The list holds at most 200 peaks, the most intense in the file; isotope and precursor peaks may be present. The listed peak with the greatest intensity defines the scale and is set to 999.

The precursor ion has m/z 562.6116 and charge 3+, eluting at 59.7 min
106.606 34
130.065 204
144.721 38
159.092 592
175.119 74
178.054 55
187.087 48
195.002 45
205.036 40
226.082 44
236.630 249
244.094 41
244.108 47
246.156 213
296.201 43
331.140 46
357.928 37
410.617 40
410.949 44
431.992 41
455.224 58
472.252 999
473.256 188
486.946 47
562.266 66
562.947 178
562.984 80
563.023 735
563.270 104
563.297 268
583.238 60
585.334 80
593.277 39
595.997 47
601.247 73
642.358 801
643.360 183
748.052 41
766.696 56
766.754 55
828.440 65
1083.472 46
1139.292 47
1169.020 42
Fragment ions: 175.119 (y(1) +R), 246.156 (y(2) +A), 472.252 (y(4) +PE), 236.630 (y(4)(2+)), 585.334 (y(5) +L), 642.358 (y(6) +G), 828.440 (y(7) +W), 244.094 (b(2) +EN), 601.247 (b(5) +LED), 455.224 (y(4)-17), 226.082 (b(2)-18), 583.238 (b(5)-18), 1083.472 (b(10)-18), 244.108 (internal GW), 331.140 (internal SGW), 159.092 (imm. W), 473.256 (y(4) 13C), 643.360 (y(6) 13C)
Proposed sequence: ENLEDISGWGLPEAR (confidence 0.99)
Modifications: none; Formula: C73H112N20O26; Monoisotopic mass: 1684.8057 Da; Intensity explained: 61%; Backbone bonds with an ion: 8 of 14; Protein's organism: Homo sapiens; Neutral mass: 1684.813 Da; Stretches of unproven order: E1-N2, L3-D5, I6-G8, P12-E13

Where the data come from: The sample was prepared from Homo sapiens. Recorded for this sample: strain: U2OS; material: cells; method: Q Exactive HF; fraction: F2. The protein sample was treated with trypsin for digestion. Ions fragmented via HCD.